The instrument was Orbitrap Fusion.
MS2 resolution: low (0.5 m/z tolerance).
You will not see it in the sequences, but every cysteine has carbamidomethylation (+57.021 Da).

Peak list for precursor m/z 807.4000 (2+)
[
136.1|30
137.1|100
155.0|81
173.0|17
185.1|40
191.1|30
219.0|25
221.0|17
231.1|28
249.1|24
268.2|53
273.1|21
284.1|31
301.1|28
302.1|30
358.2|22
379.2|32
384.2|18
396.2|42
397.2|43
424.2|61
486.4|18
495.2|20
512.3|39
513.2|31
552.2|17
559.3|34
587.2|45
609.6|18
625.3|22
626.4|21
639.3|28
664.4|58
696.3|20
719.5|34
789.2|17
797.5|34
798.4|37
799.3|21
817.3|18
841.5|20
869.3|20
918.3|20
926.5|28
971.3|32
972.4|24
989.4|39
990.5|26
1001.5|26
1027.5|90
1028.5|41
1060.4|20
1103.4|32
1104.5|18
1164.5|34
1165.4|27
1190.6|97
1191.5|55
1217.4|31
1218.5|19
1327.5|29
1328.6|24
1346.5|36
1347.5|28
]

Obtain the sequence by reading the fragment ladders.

Precursor (2+) at m/z 807.4000: neutral mass 1612.785 Da.

From the C-terminus, the y series, with water plus one proton (19.018) as its origin:
y ion 155.0: +136.0 = a gap, not read here
y ion 268.2: +113.2 = L/I
y ion 397.2: +129.0 = E
y ion 512.3: +115.1 = D
y ion 625.3: +113.0 = L/I
y ion 696.3: +71.0 = A
y ion 797.5: +101.2 = T
y ion 926.5: +129.0 = E
y ion 1027.5: +101.0 = T
y ion 1190.6: +163.1 = Y
y ion 1327.5: +136.9 = H
Spacing between the final y ion and MH+: 286.3 = a gap, not read here

The b-ion series, read from the N-terminus, with a start of 1.007 (one proton):
b ion 424.2: +423.2 = a gap, not read here
b ion 587.2: +163.0 = Y
b ion 817.3: +230.1 = a gap, perhaps D + D, or E + T, or M + V
b ion 918.3: +101.0 = T
b ion 989.4: +71.1 = A
b ion 1217.4: +228.0 = a gap, perhaps D + L/I, or E + V, or M + P, or N + N
b ion 1346.5: +129.1 = E
Interval from the last b ion to the full peptide (MH+ less H2O): 249.3 = a gap, not read here

These singly charged ions give only part of the sequence: <286.3>HYTETALDEL<136.0>. Leu and Ile weigh the same, so both are written L.

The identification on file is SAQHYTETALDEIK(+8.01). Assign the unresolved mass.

SAQ weighs 286.128, for the gap of 286.3.
K(+8.01) weighs 136.109, for the gap of 136.0.
Total: 1612.782 Da calculated, 1612.785 Da from the precursor.

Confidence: very strong, 99%
Assigned peaks: 155.0 [y1], 268.2 [y2], 397.2 [y3], 512.3 [y4], 625.3 [y5], 696.3 [y6], 797.5 [y7], 926.5 [y8], 1027.5 [y9], 1190.6 [y10], 1327.5 [y11], 664.4 [y11^2+], 424.2 [b4], 587.2 [b5], 817.3 [b7], 918.3 [b8], 989.4 [b9], 1217.4 [b11], 1346.5 [b12], 137.1 [y1-H2O], 971.3 [b9-H2O], 396.2 [a4], 495.2 [y4-NH3 or b9^2+], 798.4 [precursor-H2O^2+], 136.1 [imm(Y)], 990.5 [b9 isotope], 1028.5 [y9 isotope], 1191.5 [y10 isotope], 1218.5 [b11 isotope], 1328.6 [y11 isotope], 1347.5 [b12 isotope]